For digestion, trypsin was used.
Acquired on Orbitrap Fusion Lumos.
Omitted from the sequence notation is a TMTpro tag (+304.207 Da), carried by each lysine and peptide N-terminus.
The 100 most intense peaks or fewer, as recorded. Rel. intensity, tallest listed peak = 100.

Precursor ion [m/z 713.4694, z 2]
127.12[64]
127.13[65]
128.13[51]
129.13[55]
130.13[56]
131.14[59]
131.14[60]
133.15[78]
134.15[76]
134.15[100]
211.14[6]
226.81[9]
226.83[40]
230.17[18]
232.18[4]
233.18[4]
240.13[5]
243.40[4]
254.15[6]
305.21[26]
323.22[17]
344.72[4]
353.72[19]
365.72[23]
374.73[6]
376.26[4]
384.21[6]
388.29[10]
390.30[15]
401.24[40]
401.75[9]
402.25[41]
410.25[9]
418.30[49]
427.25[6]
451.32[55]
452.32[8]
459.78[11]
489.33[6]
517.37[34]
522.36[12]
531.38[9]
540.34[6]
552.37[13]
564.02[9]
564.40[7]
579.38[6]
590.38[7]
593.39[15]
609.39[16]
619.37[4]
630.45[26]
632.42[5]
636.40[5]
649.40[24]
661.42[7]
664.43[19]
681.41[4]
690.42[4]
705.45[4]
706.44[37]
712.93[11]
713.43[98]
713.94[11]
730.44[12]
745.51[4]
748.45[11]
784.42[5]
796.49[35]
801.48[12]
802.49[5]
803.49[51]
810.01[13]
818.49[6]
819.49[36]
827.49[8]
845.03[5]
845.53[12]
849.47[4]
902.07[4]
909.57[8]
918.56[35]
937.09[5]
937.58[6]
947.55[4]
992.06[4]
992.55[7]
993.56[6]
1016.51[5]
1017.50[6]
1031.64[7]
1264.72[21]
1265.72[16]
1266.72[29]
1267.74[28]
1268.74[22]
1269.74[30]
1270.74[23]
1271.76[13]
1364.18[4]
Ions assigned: [(451.32, "y1"), (552.37, "y2"), (796.49, "y4"), (909.57, "y5"), (418.30, "b1"), (517.37, "b2"), (630.45, "b3"), (390.30, "a1"), (305.21, "tag ion"), (127.12, "reporter"), (127.13, "reporter"), (128.13, "reporter"), (129.13, "reporter"), (130.13, "reporter"), (131.14, "reporter"), (131.14, "reporter"), (133.15, "reporter"), (134.15, "reporter"), (134.15, "reporter"), (452.32, "y1 13C")]
Possible identities:
1. IVLPFTK: 90%
Theoretical neutral mass: 1424.9252 Da; Matched intensity: 46%; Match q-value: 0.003; Neutral mass: 1424.924 Da